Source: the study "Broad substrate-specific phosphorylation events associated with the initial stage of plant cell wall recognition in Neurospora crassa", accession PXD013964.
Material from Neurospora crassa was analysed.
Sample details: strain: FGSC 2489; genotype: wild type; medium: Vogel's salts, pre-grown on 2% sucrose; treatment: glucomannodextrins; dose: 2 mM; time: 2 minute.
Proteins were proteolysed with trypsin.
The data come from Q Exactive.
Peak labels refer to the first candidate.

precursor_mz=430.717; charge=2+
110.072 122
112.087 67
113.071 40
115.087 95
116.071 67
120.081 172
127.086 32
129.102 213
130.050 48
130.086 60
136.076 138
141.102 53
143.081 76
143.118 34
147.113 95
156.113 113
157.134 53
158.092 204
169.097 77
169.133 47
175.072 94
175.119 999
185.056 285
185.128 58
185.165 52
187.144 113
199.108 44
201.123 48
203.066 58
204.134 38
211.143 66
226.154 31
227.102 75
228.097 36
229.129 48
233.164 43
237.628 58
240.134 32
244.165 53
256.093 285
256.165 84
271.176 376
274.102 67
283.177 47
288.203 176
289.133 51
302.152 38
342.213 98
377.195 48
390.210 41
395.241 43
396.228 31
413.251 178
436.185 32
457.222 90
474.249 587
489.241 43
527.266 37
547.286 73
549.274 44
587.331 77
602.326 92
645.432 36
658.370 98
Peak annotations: 175.119: y1 +R; 377.195: y3 +AM; 474.249: y4 +P; 237.628: y4++; 587.331: y5 +L; 658.370: y6 +A; 203.066: b2 +DS; 274.102: b3 +A; 158.092: y1-NH3; 289.133: y2-NH3; 457.222: y4-NH3; 185.056: b2-H2O; 256.093: b3-H2O; 175.072: a2; 141.102: internal-PA-CO; 157.134: internal-AL-CO; 169.097: internal-PA; 185.128: internal-AL; 211.143: internal-LP; 112.087: Imm-R-NH3
Hits:
- DSALPAMR 99%
Monoisotopic mass: 859.4222 Da
Intensity explained: 50%
Organism: Neurospora crassa
Observed mass: 859.419 Da